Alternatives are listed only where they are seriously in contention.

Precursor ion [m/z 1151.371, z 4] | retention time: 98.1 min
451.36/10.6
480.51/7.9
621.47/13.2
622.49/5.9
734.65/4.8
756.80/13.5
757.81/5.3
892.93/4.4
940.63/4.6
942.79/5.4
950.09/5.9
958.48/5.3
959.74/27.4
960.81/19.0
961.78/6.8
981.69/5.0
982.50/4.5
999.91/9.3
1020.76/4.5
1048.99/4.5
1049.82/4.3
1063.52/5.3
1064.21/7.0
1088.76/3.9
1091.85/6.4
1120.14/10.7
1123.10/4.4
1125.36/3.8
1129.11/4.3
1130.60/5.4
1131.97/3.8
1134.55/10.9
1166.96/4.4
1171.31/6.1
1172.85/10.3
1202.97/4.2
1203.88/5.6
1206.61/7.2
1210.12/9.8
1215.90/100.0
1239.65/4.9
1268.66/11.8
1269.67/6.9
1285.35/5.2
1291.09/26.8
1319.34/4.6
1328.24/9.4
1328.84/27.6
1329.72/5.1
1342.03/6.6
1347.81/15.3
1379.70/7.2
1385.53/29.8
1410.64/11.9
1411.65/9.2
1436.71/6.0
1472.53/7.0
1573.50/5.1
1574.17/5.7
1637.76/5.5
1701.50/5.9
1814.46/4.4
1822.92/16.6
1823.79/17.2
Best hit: (tmtpro)-R(cit)K(tmtpro)PPVPLDWAEVQSQGEETNASDQQNEPQLGLK(tmtpro)
Estimated probability: 45%
Close rivals: (tmtpro)-RK(tmtpro)PPVPLDWAEVQ(deam)SQGEETNASDQQNEPQLGLK(tmtpro) (10%); (tmtpro)-RK(tmtpro)PPVPLDWAEVQSQGEETNASDQQNEPQLGLK(tmtpro) picked at isotope +1 (5%); (tmtpro)-RK(tmtpro)PPVPLDWAEVQSQ(deam)GEETNASDQQNEPQLGLK(tmtpro) (5%)
Peak labels under the best match:
mz,ion
451.36,y1
480.51,y6++
621.47,y3
622.49,y3 M+1
734.65,y4
756.80,b8++
950.09,b11++
959.74,y6
960.81,y6 M+1
999.91,b12++
1134.55,b25+++
1171.31,b15++
1328.24,b30+++
1328.84,b18++

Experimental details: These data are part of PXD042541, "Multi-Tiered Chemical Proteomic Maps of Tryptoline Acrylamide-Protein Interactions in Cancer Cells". This one is from Homo sapiens. Experimental condition: strain: Ramos; material: cells. Proteolysis: trypsin. Ion dissociation was performed by CID. Low-resolution MS/MS; allow 0.5 m/z on fragment masses.